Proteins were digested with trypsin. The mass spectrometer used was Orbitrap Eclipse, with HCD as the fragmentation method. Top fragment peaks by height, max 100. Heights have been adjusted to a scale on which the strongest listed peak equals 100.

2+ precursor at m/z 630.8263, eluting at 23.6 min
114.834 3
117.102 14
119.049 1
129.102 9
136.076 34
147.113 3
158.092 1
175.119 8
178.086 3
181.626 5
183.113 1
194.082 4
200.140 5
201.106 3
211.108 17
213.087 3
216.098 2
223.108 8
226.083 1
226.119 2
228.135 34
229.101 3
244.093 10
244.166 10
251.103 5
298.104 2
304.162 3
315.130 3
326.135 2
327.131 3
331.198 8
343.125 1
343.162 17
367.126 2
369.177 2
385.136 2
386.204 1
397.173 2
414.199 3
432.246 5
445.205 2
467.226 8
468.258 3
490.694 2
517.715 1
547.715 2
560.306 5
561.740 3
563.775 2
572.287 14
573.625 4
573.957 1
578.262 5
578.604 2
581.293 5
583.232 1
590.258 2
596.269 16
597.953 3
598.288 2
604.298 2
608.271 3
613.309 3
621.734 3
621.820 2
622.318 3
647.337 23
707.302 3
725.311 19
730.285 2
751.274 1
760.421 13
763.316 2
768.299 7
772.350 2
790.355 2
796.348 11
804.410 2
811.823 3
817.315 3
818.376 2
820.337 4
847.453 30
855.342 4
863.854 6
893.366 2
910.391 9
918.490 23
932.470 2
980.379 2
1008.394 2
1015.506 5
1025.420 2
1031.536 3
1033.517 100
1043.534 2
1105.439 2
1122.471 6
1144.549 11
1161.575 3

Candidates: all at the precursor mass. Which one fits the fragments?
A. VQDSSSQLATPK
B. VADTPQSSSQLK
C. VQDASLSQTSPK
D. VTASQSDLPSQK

C (VQDASLSQTSPK). Matched b and y ions stand at 8 for A, 3 for B, 15 for C and 3 for D.

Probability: 0.99
Peak identities:
129.102,y1-H2O
147.113,y1
200.140,a2
211.108,b2-NH3
216.098,SQ internal
228.135,b2
244.093,QD internal
244.166,y2
315.130,QDA internal
326.135,b3-NH3
331.198,y3
343.162,b3
386.204,a4
397.173,b4-NH3
414.199,b4
432.246,y4
560.306,y5
572.287,y11-H2O^2+
581.293,y11^2+
621.820,parent-H2O^2+
622.318,parent-NH3^2+
647.337,y6
760.421,y7
847.453,y8
918.490,y9
1015.506,y10-H2O
1033.517,y10
1144.549,y11-NH3
1161.575,y11
Probable co-eluting peptide: YSNKDC(+57.02)PDNAEEYER/3 at m/z 630.59, with y1 175.119, b2 251.103, y2 304.162, y3 467.226, y4 596.269, b5 608.271, y5 725.311, b6 768.299, y6 796.348, y7 910.391, b8 980.379, y8 1025.420, y9 1122.471